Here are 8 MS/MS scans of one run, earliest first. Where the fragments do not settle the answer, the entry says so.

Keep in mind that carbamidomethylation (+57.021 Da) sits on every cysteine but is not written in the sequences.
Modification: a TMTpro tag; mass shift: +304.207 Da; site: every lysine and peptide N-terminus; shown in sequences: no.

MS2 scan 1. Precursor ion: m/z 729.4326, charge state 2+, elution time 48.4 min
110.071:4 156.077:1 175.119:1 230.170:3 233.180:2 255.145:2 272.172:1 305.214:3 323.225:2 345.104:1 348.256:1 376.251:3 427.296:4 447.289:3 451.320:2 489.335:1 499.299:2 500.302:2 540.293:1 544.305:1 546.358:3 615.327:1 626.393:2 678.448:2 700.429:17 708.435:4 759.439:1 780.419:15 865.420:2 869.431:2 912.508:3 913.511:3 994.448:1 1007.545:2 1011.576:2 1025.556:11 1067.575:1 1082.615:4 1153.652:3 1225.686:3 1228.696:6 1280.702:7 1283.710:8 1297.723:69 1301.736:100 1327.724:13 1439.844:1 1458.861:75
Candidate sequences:
  AAVPDAVGK and a sodium ion in place of a proton (+21.982 Da), position not fixed by the fragments [40%]
  something else [60%]
Labelled peaks: b5 = 780.419; y8 = 1082.615; y6 iso1 = 913.511; b2 = 447.289; y6 = 912.508; b3 = 546.358; b1 = 376.251; cleaved tag = 305.214; y1 = 451.320; y7 = 1011.576; y4 = 678.448; b8 = 1007.545; a1 = 348.256

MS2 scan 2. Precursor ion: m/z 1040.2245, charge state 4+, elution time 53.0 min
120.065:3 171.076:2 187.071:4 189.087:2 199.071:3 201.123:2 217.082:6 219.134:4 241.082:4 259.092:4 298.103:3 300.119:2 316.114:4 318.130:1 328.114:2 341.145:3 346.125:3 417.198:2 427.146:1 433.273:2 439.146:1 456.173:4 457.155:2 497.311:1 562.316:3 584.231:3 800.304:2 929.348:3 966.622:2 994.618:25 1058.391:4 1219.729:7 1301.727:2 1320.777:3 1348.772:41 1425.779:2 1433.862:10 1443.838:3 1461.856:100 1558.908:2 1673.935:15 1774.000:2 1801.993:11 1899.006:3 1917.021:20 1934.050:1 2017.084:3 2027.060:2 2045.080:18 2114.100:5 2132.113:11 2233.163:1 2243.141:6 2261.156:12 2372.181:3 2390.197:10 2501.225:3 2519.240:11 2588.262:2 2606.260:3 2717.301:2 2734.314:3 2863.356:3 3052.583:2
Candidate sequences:
  QEKPQELPDQDQSEEESEEGEEGEEGATSEVT [99%]
Organism: Rattus norvegicus | Specificity: one end was not made by the enzyme | Order not fixed by the main ion series: P4-Q5, E18-E30
Labelled peaks: b7 = 1461.856; b6 = 1348.772; b3 = 994.618; b11 = 1917.021; b12 = 2045.080; b9 = 1673.935; b14 = 2261.156; b10 = 1801.993; b16 = 2519.240; b13 = 2132.113; b15 = 2390.197; a7 = 1433.862; b5 = 1219.729; internal SE = 217.082; b14-H2O = 2243.141; b13-H2O = 2114.100; y2 = 219.134; internal EE = 259.092; internal PDQD = 456.173; internal EE-H2O = 241.082; internal EG = 187.071; internal EEG = 316.114; internal EEG-H2O = 298.103; a6 = 1320.777; b7-H2O = 1443.838; b15-H2O = 2372.181; b11-H2O = 1899.006; internal SEE = 346.125; a12 = 2017.084; internal PDQDQ = 584.231; b16-H2O = 2501.225; internal PDQ = 341.145; internal SE-H2O = 199.071; b17 = 2606.260; y1 = 120.065; b2 = 562.316; internal TS = 189.087; b1 = 433.273; b18-H2O = 2717.301; a3 = 966.622; internal SEE-H2O = 328.114; b17-H2O = 2588.262; internal TSE-H2O = 300.119; internal TS-H2O = 171.076; a10 = 1774.000; y2-H2O = 201.123; b12-H2O = 2027.060; b8 = 1558.908; y4-H2O = 417.198; internal TSE = 318.130; a14 = 2233.163

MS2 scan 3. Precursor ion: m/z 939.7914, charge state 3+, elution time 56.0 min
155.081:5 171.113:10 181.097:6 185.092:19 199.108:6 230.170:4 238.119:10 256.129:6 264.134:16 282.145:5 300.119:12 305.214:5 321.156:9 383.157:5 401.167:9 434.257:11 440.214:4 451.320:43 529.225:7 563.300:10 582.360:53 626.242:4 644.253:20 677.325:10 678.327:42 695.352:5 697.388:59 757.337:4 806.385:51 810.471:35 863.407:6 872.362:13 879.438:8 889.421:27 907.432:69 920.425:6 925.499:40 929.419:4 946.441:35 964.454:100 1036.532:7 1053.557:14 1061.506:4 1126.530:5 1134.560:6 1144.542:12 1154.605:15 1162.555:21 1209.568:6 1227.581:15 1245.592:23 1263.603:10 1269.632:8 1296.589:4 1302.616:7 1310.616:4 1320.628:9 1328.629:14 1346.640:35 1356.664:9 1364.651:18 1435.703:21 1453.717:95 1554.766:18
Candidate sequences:
  EEN(deam)QTGPTTTPSDTQDLDMK [99%]
Organism: Rattus norvegicus | Order not fixed by the main ion series: none
Labelled peaks: b6 = 964.454; y10 = 1453.717; b5 = 907.432; y3 = 697.388; y2 = 582.360; b4 = 806.385; y1 = 451.320; b3 = 678.327; y5 = 925.499; y4 = 810.471; b6-H2O = 946.441; b10-H2O = 1346.640; b5-H2O = 889.421; b9-H2O = 1245.592; b8 = 1162.555; y10-H2O = 1435.703; internal PSDTQD = 644.253; internal PS = 185.092; y11 = 1554.766; b10 = 1364.651; y7 = 1154.605; y6 = 1053.557; b8-H2O = 1144.542; internal PSD = 300.119; b1 = 434.257; internal PT-CO = 171.113; b2 = 563.300; b9 = 1263.603; internal TGP-H2O = 238.119; y9 = 1356.664; internal TPSD = 401.167; y8 = 1269.632; a5 = 879.438; internal PSDTQ = 529.225; y6-NH3 = 1036.532; internal PT = 199.108; internal PT-H2O = 181.097; internal TGP = 256.129; a8 = 1134.560; cleaved tag = 305.214; internal GP = 155.081; b7 = 1061.506

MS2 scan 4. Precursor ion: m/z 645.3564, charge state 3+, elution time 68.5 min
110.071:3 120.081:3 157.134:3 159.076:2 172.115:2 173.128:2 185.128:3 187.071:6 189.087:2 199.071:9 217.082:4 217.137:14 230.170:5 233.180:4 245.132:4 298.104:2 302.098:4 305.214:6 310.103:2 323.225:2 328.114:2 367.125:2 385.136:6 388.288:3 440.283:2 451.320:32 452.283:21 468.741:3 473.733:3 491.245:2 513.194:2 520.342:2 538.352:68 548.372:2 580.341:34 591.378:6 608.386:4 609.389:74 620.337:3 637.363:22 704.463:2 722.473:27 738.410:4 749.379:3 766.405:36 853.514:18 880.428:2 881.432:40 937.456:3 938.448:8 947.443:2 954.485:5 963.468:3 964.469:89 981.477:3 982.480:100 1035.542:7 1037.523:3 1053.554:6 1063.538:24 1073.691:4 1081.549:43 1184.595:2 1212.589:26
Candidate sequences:
  FQGEDTVMIASK [99%]
Organism: Rattus norvegicus | Order not fixed by the main ion series: none
Labelled peaks: b6 = 982.480; b6-H2O = 964.469; y3 = 609.389; y2 = 538.352; b7 = 1081.549; b5 = 881.432; b4 = 766.405; b2 = 580.341; y1 = 451.320; y4 = 722.473; b8 = 1212.589; b7-H2O = 1063.538; b3 = 637.363; b1 = 452.283; y5 = 853.514; internal MI-CO = 217.137; internal DT-H2O = 199.071; cleaved tag = 305.214; internal GE = 187.071; y3-H2O = 591.378; a7 = 1053.554; a6 = 954.485; internal MI = 245.132; a4 = 738.410; internal DT = 217.082; internal GED = 302.098; b4-NH3 = 749.379; imm F = 120.081; internal IA-CO = 157.134; b3-NH3 = 620.337; internal IA = 185.128; internal DT-CO = 189.087; y2-H2O = 520.342; internal AS = 159.076; a8 = 1184.595; y4-H2O = 704.463

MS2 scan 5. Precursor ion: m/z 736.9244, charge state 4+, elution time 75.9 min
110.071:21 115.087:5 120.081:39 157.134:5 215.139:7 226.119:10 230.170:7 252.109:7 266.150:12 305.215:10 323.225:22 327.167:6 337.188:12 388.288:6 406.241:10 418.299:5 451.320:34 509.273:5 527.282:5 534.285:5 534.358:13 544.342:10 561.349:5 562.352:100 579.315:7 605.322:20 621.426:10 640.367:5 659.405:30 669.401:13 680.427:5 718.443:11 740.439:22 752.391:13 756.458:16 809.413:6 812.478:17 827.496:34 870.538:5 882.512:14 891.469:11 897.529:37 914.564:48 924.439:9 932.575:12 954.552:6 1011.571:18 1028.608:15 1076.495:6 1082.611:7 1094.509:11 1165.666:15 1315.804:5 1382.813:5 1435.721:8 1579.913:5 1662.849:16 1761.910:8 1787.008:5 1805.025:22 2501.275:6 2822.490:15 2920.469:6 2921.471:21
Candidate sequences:
  GSLPPAALEPQTTVIHNPVD(-h2o)GIK [90%]
Organism: Rattus norvegicus | Order not fixed by the main ion series: G1-L3, A7-E9, P10-Q11, T12-I15, P18-V19, G21-I22
Labelled peaks: b3 = 562.352; y6 = 914.564; y6-NH3 = 897.529; b6 = 827.496; y1 = 451.320; b4 = 659.405; y14 = 1805.025; imm H = 110.071; y7-NH3 = 1011.571; b5 = 756.458; y8 = 1165.666; y7 = 1028.608; a3 = 534.358; internal PPA = 266.150; internal PPAA = 337.188; y4 = 718.443; cleaved tag = 305.215; internal PQ = 226.119; y3 = 621.426; b3-H2O = 544.342; internal HN = 252.109; internal PPAALE = 579.315; internal PQT = 327.167; y12 = 1579.913; internal PQTTV = 527.282; y14-H2O = 1787.008; internal PQTTVI = 640.367

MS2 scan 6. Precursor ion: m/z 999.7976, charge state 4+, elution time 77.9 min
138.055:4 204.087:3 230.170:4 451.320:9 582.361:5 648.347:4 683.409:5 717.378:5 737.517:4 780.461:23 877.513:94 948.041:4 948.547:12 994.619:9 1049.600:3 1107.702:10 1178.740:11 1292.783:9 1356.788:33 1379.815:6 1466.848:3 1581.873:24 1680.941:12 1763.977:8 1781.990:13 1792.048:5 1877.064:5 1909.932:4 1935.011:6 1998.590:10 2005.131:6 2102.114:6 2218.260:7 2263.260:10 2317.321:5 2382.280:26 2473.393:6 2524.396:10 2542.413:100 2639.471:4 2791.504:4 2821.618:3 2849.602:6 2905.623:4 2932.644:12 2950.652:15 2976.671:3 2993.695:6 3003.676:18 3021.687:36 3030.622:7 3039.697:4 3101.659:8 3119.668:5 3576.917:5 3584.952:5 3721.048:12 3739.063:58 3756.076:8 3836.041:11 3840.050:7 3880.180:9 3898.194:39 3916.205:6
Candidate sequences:
  KQELANSSDVTLPDRPLS(ph)PPLTAPPTMK [98%]
Organism: Rattus norvegicus | Order not fixed by the main ion series: Q2-E3, P13-R15, P16-L17, P19-L21
Labelled peaks: b18-H3PO4 = 2542.413; y5 = 877.513; b23-H3PO4 = 3021.687; y10 = 1356.788; b9 = 1581.873; y4 = 780.461; b22-H3PO4 = 2950.652; b11 = 1781.990; y6 = 948.547; b10 = 1680.941; b5 = 1178.740; prec^2+ = 1998.590; b15 = 2263.260; b4 = 1107.702; y1 = 451.320; b6 = 1292.783; b3 = 994.619; b11-H2O = 1763.977; b23-H2O = 3101.659; b22-H2O = 3030.622; y18-H3PO4 = 2218.260; b17 = 2473.393; b7 = 1379.815; b21-H3PO4 = 2849.602; y16 = 2102.114; b23 = 3119.668; y3 = 683.409; y2 = 582.361; y19-H3PO4 = 2317.321; b12-H2O = 1877.064; y14-H3PO4 = 1792.048; b12^2+ = 948.041; b1 = 737.517; y24-H3PO4 = 2791.504; b19-H3PO4 = 2639.471; b8 = 1466.848; y7 = 1049.600

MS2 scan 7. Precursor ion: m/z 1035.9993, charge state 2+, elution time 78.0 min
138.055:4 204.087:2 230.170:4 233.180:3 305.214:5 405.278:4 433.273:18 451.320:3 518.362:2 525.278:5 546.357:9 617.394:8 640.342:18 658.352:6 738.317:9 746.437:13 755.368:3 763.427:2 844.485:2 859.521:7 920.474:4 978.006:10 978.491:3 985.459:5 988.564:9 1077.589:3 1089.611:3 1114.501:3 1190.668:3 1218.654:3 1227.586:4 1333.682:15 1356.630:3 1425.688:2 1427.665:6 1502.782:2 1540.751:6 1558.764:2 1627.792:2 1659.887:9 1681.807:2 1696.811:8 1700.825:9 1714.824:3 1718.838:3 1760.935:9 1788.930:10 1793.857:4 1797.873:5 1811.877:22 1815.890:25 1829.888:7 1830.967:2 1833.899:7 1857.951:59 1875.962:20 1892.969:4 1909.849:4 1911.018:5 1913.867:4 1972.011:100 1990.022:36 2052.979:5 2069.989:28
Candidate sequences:
  QLAELETEDGLRES(ph)P [98%]
Organism: Rattus norvegicus | Order not fixed by the main ion series: G10-R12, S14-P15
Labelled peaks: b14-H3PO4 = 1857.951; y6-H3PO4 = 640.342; b1 = 433.273; b9 = 1333.682; b4 = 746.437; b13 = 1788.930; y6 = 738.317; b12 = 1659.887; a13 = 1760.935; b6 = 988.564; b2 = 546.357; b3 = 617.394; b5 = 859.521; y14-H3PO4 = 1540.751; y13-H3PO4 = 1427.665; y9-H3PO4 = 985.459; cleaved tag = 305.214; y11-H3PO4 = 1227.586; a1 = 405.278; b8 = 1218.654; y12-H3PO4 = 1356.630; y10-H3PO4 = 1114.501; y7-H3PO4 = 755.368; b7 = 1089.611; a2 = 518.362

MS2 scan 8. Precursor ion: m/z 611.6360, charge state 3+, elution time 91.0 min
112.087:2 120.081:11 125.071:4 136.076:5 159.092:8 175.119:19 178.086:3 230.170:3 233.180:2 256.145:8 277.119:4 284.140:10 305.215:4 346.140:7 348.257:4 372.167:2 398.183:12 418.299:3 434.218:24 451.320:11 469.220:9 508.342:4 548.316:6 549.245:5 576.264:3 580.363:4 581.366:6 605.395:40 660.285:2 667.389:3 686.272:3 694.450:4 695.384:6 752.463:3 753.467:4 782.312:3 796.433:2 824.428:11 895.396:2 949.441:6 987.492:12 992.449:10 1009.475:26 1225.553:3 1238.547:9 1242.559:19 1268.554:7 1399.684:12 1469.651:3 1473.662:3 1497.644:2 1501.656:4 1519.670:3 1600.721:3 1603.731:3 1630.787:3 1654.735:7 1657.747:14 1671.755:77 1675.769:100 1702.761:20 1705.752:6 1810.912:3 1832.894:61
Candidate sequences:
  GWFEPLVEDMQR with a sodium ion in place of a proton (+21.982 Da); the site is not settled [90%]
Labelled peaks: prec = 1832.894; y3 = 434.218; y1 = 175.119; y8 = 987.492; b9 = 1399.684; imm F = 120.081; imm W = 159.092; y10-NH3 = 1268.554; b3 = 695.384; b2 = 548.316; y4 = 549.245; cleaved tag = 305.215; a3 = 667.389; imm R-NH3 = 112.087

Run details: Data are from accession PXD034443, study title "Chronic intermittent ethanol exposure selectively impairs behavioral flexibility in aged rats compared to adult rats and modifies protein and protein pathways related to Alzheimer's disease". The analysed material came from Rattus norvegicus. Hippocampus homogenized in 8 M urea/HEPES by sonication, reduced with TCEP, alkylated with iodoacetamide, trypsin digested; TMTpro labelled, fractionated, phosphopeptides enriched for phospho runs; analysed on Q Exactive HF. Enzymatic digestion was performed using trypsin. The mass spectrometer was Q Exactive HF.